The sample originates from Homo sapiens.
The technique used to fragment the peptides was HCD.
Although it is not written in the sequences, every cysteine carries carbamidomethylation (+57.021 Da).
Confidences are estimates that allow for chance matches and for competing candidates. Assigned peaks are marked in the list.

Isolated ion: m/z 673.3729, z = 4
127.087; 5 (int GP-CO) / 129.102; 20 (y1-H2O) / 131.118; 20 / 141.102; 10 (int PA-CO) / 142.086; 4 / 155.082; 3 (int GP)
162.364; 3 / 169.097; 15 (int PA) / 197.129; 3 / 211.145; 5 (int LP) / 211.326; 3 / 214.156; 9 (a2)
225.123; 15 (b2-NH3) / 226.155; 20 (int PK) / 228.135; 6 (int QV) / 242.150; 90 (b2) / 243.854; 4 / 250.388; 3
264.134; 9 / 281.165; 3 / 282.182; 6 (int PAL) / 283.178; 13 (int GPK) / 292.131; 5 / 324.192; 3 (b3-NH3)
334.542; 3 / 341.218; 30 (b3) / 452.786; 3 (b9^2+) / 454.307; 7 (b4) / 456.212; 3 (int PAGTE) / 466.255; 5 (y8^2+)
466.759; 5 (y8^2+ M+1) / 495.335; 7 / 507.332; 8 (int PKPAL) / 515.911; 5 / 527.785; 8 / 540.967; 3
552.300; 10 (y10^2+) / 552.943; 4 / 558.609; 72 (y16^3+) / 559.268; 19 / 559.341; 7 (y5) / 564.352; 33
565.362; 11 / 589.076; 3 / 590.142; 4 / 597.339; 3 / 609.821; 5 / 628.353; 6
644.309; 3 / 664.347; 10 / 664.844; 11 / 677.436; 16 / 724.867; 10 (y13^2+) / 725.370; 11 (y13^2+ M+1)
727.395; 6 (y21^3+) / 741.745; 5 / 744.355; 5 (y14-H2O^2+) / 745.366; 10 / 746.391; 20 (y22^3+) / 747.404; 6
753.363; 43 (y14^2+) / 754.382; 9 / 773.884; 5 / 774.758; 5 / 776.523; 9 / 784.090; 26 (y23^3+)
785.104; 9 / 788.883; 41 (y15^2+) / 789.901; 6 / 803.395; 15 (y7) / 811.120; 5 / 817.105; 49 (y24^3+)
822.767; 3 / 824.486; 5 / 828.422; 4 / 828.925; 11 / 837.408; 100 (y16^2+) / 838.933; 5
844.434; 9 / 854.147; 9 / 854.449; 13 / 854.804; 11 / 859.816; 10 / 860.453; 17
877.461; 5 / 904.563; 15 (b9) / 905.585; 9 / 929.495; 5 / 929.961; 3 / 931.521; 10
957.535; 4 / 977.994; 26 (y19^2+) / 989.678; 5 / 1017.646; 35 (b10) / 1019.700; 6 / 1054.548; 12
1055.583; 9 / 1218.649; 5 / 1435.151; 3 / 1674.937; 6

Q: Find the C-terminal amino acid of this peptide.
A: The residue is lysine (K).

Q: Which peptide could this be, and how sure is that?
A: LQVLGPKPALPAGTEDTAKEDAANRK
Match confidence: good

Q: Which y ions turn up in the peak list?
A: y5, y7, y8, y10, y13, y14, y15, y16, y19, y21, y22, y23 and y24.

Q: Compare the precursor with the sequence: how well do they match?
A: That is an error of +8.4 ppm, since the calculated m/z is 673.3672.